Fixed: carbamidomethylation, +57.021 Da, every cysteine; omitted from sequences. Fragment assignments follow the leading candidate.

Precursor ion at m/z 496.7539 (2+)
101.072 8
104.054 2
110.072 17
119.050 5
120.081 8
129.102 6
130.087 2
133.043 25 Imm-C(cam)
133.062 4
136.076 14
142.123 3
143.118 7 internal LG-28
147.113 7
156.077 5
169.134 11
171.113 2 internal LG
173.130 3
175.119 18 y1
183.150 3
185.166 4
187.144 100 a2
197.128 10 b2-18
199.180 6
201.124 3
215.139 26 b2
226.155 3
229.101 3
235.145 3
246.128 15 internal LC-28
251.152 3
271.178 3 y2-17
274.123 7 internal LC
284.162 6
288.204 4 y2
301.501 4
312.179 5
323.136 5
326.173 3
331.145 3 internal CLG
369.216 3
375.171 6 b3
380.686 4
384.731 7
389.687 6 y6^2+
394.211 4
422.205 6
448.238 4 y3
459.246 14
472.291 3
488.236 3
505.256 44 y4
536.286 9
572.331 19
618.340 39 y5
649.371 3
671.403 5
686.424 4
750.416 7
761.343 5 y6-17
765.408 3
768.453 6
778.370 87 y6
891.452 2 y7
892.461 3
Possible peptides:
1. TLCLGCLR - very strong
PTMs: only the fixed ones
Calculated monoisotopic mass: 991.4943 Da
Precursor neutral mass: 991.493 Da
Cleavage: one end was not made by the enzyme

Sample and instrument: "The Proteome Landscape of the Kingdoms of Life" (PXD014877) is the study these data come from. Sample details: organism: Gallus gallus; fraction: high-pH fraction 7. Proteins were cut into peptides with trypsin. Fragmentation was carried out by HCD, with Q Exactive as the instrument.